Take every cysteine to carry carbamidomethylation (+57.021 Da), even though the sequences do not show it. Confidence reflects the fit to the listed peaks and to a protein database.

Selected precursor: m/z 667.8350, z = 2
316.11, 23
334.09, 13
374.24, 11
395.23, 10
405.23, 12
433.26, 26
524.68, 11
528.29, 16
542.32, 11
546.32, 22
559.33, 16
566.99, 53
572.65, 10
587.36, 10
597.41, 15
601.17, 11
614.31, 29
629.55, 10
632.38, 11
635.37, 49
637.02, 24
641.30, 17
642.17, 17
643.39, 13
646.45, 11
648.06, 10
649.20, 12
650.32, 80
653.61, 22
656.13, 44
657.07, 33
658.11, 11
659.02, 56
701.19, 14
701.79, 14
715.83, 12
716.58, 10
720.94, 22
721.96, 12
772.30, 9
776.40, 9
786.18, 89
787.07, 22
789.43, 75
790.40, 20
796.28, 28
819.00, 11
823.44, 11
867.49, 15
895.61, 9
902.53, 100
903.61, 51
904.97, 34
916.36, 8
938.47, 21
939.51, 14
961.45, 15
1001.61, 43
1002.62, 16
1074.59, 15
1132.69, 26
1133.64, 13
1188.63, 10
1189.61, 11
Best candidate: TTMVLDDGQLNK, probability 0.99
Mods: none; Theoretical neutral mass: 1333.6548 Da; Intensity explained: 45%; Backbone bonds with an ion: 8 of 11; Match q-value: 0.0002
Fragment assignments:
mz,ion
316.11,b3-H2O+
334.09,b3+
374.24,y3+
395.23,y7++
405.23,a4+
433.26,b4+
528.29,b5-H2O+
542.32,y5-NH3+
546.32,b5+
559.33,y5+
566.99,y10++
659.02,p-H2O++
776.40,b7+
789.43,y7+
790.40,y7+ M+1
902.53,y8+
903.61,y8+ M+1
961.45,b9+
1001.61,y9+
1002.62,y9+ M+1
1074.59,b10+
1132.69,y10+
1133.64,y10+ M+1
1188.63,b11+

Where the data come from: The sample under study is from Chlamydomonas reinhardtii. Proteins were cut into peptides with trypsin. Fragment m/z values are accurate only to about 0.5.